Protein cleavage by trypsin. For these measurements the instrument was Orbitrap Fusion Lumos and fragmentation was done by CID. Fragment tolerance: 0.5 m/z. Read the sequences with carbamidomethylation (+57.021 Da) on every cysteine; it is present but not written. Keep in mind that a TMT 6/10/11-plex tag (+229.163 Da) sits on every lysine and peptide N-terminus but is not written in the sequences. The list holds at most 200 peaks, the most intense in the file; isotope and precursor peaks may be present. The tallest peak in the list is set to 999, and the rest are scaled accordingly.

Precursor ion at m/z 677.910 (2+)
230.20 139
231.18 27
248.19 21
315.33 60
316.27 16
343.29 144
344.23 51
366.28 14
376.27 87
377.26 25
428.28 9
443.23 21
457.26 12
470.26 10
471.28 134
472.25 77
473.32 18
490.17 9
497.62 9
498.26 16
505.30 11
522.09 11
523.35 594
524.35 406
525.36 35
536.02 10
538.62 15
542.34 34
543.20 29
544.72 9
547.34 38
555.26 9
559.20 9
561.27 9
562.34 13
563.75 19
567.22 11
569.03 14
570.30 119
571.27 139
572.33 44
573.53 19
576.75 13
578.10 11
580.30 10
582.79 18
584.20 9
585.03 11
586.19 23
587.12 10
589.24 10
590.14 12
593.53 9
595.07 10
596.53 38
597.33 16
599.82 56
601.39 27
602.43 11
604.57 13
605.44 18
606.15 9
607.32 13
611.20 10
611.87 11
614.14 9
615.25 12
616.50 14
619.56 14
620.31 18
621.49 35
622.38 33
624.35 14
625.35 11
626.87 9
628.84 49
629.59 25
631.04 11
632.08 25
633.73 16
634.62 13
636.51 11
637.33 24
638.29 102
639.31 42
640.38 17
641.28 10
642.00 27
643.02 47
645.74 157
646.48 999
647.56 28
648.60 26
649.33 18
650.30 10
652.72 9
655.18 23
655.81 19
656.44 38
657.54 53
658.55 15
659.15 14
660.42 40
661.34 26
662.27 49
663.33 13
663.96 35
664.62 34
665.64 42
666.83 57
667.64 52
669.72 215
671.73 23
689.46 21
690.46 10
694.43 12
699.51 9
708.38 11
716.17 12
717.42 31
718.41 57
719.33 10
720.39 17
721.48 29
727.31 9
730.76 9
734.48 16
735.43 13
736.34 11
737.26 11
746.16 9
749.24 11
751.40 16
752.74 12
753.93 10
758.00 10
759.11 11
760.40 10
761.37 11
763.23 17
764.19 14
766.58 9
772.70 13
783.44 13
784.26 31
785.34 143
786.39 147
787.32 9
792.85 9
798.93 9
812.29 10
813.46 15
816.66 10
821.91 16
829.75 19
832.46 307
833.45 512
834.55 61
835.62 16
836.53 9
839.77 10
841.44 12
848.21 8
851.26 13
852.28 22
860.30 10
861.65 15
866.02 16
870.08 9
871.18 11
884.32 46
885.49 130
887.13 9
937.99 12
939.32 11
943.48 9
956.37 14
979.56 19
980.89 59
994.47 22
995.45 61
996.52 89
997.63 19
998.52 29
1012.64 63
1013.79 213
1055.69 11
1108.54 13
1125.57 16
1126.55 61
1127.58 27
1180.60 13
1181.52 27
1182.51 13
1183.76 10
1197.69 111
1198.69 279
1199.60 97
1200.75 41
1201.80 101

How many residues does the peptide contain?
7 residues.

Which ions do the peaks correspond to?
376.27 is y1 | 523.35 is y2 | 638.29 is y3 | 785.34 is y4 | 1012.64 is y6 | 343.29 is b1 | 471.28 is b2 | 570.30 is b3 | 717.42 is b4 | 832.46 is b5 | 994.47 is y6-H2O | 995.45 is y6-NH3 | 315.33 is a1 | 542.34 is a3 | 669.72 is p-NH3++ | 377.26 is y1 iso1 | 639.31 is y3 iso1

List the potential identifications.
* IQVFDFK, 99%

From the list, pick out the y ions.
y1, y2, y3, y4 and y6.

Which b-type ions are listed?
b1, b2, b3, b4 and b5.

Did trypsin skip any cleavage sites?
Count: 0.